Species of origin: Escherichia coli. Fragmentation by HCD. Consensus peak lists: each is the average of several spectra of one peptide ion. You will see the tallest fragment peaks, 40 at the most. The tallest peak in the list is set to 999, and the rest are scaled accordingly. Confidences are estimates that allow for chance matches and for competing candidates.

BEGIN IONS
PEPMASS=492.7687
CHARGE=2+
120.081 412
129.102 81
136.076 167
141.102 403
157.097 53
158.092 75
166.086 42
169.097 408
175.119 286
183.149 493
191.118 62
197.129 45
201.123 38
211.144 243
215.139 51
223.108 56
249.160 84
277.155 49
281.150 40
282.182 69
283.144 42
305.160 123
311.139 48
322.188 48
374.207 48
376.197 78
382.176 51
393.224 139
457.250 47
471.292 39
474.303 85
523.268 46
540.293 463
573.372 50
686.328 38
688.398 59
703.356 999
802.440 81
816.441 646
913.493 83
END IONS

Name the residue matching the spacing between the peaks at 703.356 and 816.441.
The observed gap, 113.085, agrees with the residue mass of leucine or isoleucine (L/I), 113.084.

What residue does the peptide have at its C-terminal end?
Arginine, symbol R.

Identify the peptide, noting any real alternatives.
APLYFAFR (99%)

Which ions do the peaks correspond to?
175.119 y(1), 322.188 y(2), 393.224 y(3), 540.293 y(4), 703.356 y(5), 816.441 y(6), 913.493 y(7), 457.250 y(7)++, 169.097 b(2), 282.182 b(3), 158.092 y(1)-NH3, 305.160 y(2)-NH3, 376.197 y(3)-NH3, 523.268 y(4)-NH3, 686.328 y(5)-NH3, 141.102 a(2), 183.149 internal PL-CO, 211.144 internal PL, 249.160 internal LY-CO, 277.155 internal LY, 283.144 internal YF-CO, 311.139 internal YF, 374.207 internal PLY, 382.176 internal YFA, 120.081 imm(F), 136.076 imm(Y)

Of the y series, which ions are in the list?
y1, y2, y3, y4, y5, y6 and y7.

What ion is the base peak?
The ion y(5) gives the peak at m/z 703.356; it corresponds to the last 5 residues (YFAFR), charge 1+.

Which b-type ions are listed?
b2 and b3.

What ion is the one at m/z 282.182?
m/z 282.182: b(3), the first 3 residues (APL), charge 1+.